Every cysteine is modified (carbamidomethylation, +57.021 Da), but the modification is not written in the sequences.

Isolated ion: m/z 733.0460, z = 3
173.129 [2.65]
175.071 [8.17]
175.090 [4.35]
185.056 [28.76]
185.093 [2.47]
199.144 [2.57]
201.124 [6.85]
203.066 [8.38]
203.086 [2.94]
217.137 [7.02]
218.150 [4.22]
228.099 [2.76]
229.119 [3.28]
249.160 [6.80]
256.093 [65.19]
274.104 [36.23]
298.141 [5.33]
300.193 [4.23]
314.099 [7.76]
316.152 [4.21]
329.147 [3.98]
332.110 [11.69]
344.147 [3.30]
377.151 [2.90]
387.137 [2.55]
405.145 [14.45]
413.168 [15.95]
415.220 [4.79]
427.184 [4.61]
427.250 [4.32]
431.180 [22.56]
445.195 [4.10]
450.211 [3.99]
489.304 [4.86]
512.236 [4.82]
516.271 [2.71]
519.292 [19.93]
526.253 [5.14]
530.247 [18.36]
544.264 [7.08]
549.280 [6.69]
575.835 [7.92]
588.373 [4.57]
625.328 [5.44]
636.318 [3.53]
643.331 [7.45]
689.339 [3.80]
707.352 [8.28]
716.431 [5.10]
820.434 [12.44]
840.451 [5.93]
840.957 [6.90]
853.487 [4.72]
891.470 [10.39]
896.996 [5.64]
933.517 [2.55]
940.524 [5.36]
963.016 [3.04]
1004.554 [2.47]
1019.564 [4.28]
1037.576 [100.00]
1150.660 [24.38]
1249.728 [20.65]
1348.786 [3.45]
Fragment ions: y2 +AK 218.150, y5 +SAL 489.304, y6 +V 588.373, y7 +Q 716.431, y8 +H 853.487, y8^2+ 427.250, y9 +S 940.524, y10 +P 1037.576, y10^2+ 519.292, y11 +I 1150.660, y11^2+ 575.835, y12 +V 1249.728, y13 +V 1348.786, y16^2+ +DDT 840.451, y17^2+ +I 896.996, b2 +DS 203.066, b3 +A 274.104, b4 +M 405.145, y2-17 201.124, y10-18 1019.564, b2-18 185.056, b3-18 256.093, b4-18 387.137, a2 175.071, a4 377.151, internal AM-28 175.090, internal PS 185.093, internal VV 199.144, internal AM 203.086, internal ID 229.119, internal DTV-18 298.141, internal TVV 300.193, internal DDT-18 314.099, internal DTV 316.152, internal DDT 332.110, internal IDD 344.147, internal DTVV 415.220, internal DDTV 431.180, internal IDDT 445.195, internal PSHQ 450.211, internal PSHQV 549.280, y16^2+ 13C 840.957
Sequence: DSAMIDDTVVIPSHQVSALAK 99%
Modified residues: none
Matched intensity: 78%
Bond coverage: 14 of 20
Order not shown by the fragments: D1-S2, D6-T8, S17-L19, A20-K21

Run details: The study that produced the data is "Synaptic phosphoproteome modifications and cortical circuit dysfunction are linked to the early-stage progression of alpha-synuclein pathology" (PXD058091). The sample derives from Mus musculus. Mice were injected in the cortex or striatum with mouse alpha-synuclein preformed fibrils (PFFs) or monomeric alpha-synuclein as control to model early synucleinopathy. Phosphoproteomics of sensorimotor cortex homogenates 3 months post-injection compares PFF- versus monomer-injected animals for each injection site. Sample conditions: strain: C57; material: sensorimotor cortex homogenate; treatment: alpha-synuclein preformed fibrils; time: 3 months post-injection; extract: phosphopeptide enrichment (PolyMAC). Proteins were subjected to digestion with trypsin. Mass spectrometer Orbitrap Fusion Lumos, fragmentation HCD.